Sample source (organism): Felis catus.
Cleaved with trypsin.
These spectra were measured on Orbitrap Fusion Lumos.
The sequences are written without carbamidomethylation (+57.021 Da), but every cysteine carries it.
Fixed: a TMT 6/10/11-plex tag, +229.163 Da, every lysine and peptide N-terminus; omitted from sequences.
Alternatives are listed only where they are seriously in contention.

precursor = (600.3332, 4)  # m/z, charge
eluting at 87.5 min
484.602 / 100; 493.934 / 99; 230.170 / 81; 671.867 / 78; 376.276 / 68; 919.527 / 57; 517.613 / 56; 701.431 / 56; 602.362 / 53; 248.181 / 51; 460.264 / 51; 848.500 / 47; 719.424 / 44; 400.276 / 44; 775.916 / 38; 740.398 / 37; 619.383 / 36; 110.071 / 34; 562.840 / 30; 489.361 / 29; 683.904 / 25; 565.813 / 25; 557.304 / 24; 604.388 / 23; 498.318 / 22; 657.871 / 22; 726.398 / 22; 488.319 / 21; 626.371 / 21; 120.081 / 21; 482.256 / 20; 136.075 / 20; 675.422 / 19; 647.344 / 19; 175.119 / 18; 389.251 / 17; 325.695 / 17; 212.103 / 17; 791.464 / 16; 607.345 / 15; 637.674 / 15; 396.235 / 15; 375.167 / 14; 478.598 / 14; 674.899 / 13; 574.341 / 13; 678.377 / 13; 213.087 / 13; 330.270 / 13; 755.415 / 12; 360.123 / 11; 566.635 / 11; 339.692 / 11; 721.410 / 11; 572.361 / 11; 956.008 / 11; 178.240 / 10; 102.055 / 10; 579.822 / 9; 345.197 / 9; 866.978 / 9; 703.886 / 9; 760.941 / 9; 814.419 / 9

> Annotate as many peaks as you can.
| m/z | ion |
|---|---|
| 230.170 | intact tag |
| 376.276 | y1 |
| 919.527 | b6 |
| 460.264 | b6++ |
| 740.398 | y11++ |
| 110.071 | H immonium |
| 489.361 | y2 |
| 565.813 | b8++ |
| 557.304 | b8-NH3++ |
| 604.388 | y3 |
| 482.256 | b2 |
| 136.075 | Y immonium |
| 675.422 | y4 |
| 647.344 | b9++ |
| 791.464 | b5 |
| 396.235 | b5++ |
| 375.167 | int(PNY) |
| 678.377 | b4 |
| 339.692 | b4++ |
| 102.055 | E immonium |
| 345.197 | b1 |
| 703.886 | b10++ |

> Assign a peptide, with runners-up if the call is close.
DHPVIQPNYLSTEADIK
Estimated confidence: confident, 99%